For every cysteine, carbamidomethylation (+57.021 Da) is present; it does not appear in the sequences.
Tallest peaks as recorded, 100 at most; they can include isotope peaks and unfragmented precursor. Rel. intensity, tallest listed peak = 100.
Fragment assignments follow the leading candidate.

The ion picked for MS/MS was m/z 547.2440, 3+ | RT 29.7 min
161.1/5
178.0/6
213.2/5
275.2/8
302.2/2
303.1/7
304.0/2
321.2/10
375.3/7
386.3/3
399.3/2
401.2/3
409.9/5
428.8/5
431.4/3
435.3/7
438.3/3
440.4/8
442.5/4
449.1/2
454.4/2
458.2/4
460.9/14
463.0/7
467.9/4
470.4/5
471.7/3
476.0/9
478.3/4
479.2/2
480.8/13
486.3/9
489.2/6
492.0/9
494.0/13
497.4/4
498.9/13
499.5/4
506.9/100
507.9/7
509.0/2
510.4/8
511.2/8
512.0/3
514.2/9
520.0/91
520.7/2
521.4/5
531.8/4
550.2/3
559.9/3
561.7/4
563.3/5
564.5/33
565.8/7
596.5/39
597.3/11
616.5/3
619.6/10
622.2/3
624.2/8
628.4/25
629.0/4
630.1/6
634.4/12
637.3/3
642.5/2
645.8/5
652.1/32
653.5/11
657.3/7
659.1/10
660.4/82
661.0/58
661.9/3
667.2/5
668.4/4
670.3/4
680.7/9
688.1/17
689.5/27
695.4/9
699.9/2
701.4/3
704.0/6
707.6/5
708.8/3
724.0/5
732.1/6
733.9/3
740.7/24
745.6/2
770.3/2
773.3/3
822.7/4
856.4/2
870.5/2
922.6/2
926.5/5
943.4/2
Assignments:
550.2 y_4
460.9 y_7++
510.4 y_8++
596.5 y_10++
660.4 y_11++
740.7 y_12++
494.0 y_12+++
321.2 b_2
449.1 b_3
Likeliest peptide: CCQDGVTRLPM[Oxidation]MR
How sure: likely
Alternative assignments: CCQDGVTRLPMM[Oxidation]R [unlikely]

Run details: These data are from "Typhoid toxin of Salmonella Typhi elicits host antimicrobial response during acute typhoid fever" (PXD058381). Taxonomy: Homo sapiens. Plasma immunodepleted of 14 abundant proteins (MARS-14), acetone precipitated, S-Trap trypsin digestion; nanoLC (125 min gradient, C18) on Orbitrap Elite, label-free quantification with MaxQuant. Sample conditions: material: blood plasma, immunodepleted of 14 abundant proteins. Proteolysis was carried out with trypsin. Fragment spectra were generated by CID and measured on LTQ Orbitrap Elite. Fragment tolerance: 0.5 m/z.